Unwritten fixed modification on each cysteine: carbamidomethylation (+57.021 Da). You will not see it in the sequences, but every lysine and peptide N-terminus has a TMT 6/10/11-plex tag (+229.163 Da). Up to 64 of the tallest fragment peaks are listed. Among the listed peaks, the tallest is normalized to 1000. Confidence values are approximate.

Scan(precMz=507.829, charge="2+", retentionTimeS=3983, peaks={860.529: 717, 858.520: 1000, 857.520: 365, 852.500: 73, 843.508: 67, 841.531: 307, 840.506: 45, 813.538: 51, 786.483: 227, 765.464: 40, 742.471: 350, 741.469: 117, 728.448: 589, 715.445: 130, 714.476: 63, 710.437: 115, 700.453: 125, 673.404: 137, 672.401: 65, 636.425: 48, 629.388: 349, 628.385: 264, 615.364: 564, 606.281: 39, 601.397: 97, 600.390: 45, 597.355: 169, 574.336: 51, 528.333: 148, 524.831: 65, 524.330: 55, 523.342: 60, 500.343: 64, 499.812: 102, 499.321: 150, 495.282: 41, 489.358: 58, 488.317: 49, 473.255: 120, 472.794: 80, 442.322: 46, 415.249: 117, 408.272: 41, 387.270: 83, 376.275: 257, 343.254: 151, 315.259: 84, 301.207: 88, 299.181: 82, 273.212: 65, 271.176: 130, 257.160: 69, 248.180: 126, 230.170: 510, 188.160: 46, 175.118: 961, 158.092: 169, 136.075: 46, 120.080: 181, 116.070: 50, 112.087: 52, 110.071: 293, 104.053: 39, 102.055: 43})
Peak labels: {"y1": 175.118, "y3": 387.270, "y6": 672.401, "b1": 343.254, "b2": 442.322, "b4": 628.385, "b5": 741.469, "y1-NH3": 158.092, "y2-NH3": 257.160, "a1": 315.259, "a4": 600.390, "Imm-E": 102.055, "Imm-R-NH3": 112.087, "intact tag": 230.170}
Potential peptides:
- LVGEIVR [leaning, 65%]
- IVGELVR [doubtful, 10%]
- IVGEIVR [doubtful, 10%]
- none of these [doubtful, 15%]
The I/L forms fit the peaks equally well.
Measured neutral mass: 1013.643 Da

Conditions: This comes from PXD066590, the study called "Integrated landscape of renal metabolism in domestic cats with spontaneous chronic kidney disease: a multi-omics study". Taxon: Felis catus. Sample details: material: kidney cortex. Peptides were produced with trypsin as the protease. Source instrument: Orbitrap Fusion Lumos.